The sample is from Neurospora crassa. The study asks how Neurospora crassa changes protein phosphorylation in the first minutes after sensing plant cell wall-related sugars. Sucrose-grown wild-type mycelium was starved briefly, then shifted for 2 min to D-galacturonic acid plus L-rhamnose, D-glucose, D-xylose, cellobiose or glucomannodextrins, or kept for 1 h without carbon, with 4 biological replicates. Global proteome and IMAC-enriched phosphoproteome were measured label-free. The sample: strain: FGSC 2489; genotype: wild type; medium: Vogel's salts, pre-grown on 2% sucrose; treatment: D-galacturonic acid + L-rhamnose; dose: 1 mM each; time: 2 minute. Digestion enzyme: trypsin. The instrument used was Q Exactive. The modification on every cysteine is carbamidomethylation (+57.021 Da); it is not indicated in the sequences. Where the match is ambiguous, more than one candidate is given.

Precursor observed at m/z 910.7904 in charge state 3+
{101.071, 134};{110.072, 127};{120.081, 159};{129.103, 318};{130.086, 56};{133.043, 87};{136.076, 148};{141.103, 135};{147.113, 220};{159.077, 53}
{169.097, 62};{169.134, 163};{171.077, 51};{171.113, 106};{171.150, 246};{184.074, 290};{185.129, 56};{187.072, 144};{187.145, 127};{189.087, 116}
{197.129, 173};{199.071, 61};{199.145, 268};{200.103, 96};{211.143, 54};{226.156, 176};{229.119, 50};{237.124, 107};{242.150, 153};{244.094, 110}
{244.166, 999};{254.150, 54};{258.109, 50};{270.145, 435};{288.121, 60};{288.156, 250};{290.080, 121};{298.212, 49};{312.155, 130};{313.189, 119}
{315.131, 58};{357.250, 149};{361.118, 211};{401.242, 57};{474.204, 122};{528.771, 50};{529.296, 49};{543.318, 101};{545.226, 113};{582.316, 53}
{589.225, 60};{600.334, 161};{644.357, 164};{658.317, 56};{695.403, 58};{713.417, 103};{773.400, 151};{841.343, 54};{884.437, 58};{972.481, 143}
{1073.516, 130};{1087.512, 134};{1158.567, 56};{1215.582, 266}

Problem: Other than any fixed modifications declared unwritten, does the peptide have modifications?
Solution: No, none to report.

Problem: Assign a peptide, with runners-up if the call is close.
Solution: TSVIQALCEALDTLGADAQETGEIPK [almost certain, 99%]

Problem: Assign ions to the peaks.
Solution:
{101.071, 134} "imm(Q)";{110.072, 127} "none";{120.081, 159} "none";{129.103, 318} "y1-H2O";{130.086, 56} "y1-NH3";{133.043, 87} "imm(C(cam))";{136.076, 148} "none";{141.103, 135} "none";{147.113, 220} "y1";{159.077, 53} "int(TG)"
{169.097, 62} "none";{169.134, 163} "none";{171.077, 51} "b2-H2O";{171.113, 106} "int(LG)";{171.150, 246} "none";{184.074, 290} "none";{185.129, 56} "int(AL)";{187.072, 144} "int(AD)";{187.145, 127} "none";{189.087, 116} "b2"
{197.129, 173} "none";{199.071, 61} "none";{199.145, 268} "none";{200.103, 96} "int(QA)";{211.143, 54} "int(IP)";{226.156, 176} "y2-H2O";{229.119, 50} "int(LD)";{237.124, 107} "none";{242.150, 153} "int(IQ)";{244.094, 110} "int(GAD)"
{244.166, 999} "y2";{254.150, 54} "none";{258.109, 50} "int(QE)";{270.145, 435} "b3-H2O";{288.121, 60} "int(ETG)";{288.156, 250} "b3";{290.080, 121} "int(CE)";{298.212, 49} "none";{312.155, 130} "none";{313.189, 119} "int(IQA)"
{315.131, 58} "int(DAQ)";{357.250, 149} "y3";{361.118, 211} "int(CEA)";{401.242, 57} "b4";{474.204, 122} "int(ALCE)";{528.771, 50} "none";{529.296, 49} "b5";{543.318, 101} "y5";{545.226, 113} "none";{582.316, 53} "b6-H2O"
{589.225, 60} "none";{600.334, 161} "b6";{644.357, 164} "y6";{658.317, 56} "none";{695.403, 58} "b7-H2O";{713.417, 103} "b7";{773.400, 151} "y7";{841.343, 54} "none";{884.437, 58} "y8-NH3";{972.481, 143} "y9"
{1073.516, 130} "b10";{1087.512, 134} "y10";{1158.567, 56} "y11";{1215.582, 266} "y12"

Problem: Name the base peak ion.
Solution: The annotation at m/z 244.166 is y2, which stands for the last 2 residues (PK), charge 1+.

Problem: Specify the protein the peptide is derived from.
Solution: AAA+ ATPase domain-containing protein (NCU06393, Q7S9F4), residues 324 to 349.